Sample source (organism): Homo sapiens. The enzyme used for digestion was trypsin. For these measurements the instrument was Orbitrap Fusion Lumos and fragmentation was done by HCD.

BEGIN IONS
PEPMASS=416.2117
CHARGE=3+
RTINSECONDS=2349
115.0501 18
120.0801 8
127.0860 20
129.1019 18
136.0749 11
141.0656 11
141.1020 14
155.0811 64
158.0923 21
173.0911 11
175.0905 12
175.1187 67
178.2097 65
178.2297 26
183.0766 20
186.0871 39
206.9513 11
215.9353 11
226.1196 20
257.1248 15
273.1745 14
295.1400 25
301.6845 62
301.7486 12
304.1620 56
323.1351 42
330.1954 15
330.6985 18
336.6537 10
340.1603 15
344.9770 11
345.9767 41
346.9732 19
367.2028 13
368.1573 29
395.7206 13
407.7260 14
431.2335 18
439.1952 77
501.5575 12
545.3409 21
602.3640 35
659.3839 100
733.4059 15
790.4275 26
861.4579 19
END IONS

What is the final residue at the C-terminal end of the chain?
R, that is, arginine.

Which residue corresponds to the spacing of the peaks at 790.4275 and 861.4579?
Difference 71.0304, in line with alanine (A) (residue mass 71.0371).

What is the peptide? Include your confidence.
EAANAMK[GG]LER
Probability: 99%
Close rivals: nothing close

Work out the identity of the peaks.
- y1+, 175.1187
- y2+, 304.1620
- y4+, 659.3839
- y4++, 330.1954
- y5+, 790.4275
- y5++, 395.7206
- y6+, 861.4579
- y6++, 431.2335
- y1-NH3+, 158.0923
- b2-H2O+, 183.0766
- b4-H2O+, 368.1573
- b5-H2O+, 439.1952
- a2+, 173.0911
- internal-AAN, 257.1248

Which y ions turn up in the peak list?
y1, y2, y4, y5 and y6.

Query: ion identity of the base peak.
The peak at m/z 659.3839 is assigned to y4+, which represents the last 4 residues (KLER), charge 1+.